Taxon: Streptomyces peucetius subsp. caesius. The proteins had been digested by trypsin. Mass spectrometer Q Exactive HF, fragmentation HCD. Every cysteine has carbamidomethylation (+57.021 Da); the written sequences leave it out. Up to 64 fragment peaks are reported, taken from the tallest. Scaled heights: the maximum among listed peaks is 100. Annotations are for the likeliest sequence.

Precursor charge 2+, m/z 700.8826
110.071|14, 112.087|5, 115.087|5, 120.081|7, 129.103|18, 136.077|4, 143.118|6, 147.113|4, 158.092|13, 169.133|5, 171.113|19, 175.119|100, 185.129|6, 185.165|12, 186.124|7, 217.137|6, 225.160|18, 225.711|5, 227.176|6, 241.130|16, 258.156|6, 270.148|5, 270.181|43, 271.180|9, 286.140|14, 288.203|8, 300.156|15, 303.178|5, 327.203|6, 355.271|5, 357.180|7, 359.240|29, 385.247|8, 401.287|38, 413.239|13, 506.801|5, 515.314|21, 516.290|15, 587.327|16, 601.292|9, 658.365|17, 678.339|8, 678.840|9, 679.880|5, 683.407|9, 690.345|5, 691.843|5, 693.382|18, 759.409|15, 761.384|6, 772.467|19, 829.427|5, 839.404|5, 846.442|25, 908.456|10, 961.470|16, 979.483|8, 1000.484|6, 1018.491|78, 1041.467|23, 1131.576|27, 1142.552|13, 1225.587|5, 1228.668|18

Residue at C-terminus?
R, arginine.

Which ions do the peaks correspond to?
Imm-R-NH3 at 112.087; a2+ at 143.118; y1-NH3+ at 158.092; b2+ at 171.113; y1+ at 175.119; b3+ at 270.181; int(IGD) at 286.140; int(GVIG) at 327.203; y5+ at 516.290; y6+ at 587.327; y7+ at 658.365; y8+ at 759.409; y9+ at 846.442; y10+ at 961.470; y11-H2O+ at 1000.484; y11+ at 1018.491; y12+ at 1131.576

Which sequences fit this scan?
LGVIGDSTAAGQGVR
Match confidence: 99%

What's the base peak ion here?
The m/z 175.119 peak is y1+, meaning the last residue (R), charge 1+.